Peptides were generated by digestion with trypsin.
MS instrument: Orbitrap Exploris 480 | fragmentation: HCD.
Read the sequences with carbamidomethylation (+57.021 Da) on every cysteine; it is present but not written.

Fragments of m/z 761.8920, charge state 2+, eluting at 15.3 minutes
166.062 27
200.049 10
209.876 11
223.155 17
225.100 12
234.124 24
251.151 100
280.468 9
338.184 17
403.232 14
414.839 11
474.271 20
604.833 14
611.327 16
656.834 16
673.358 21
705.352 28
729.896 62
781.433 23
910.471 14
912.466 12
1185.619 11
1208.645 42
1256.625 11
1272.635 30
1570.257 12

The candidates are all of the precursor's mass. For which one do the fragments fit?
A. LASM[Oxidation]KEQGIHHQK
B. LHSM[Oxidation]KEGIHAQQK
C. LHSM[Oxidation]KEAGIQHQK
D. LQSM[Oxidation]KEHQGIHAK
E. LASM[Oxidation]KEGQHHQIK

LHSM[Oxidation]KEGIHAQQK, labeled B. The b and y ions that match come to 1 for A, 11 for B, 7 for C, 1 for D and 1 for E.

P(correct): 99%
Matched peaks: b2 = 251.151, precursor-CH4SO++ = 729.896, y11-CH4SO = 1208.645, y11 = 1272.635, y12++ = 705.352, y7 = 781.433, y12-CH4SO++ = 673.358, y4 = 474.271, b3 = 338.184, a2 = 223.155, y5 = 611.327, y3 = 403.232, y8 = 910.471, b8 = 912.466, int HS = 225.100, y10 = 1185.619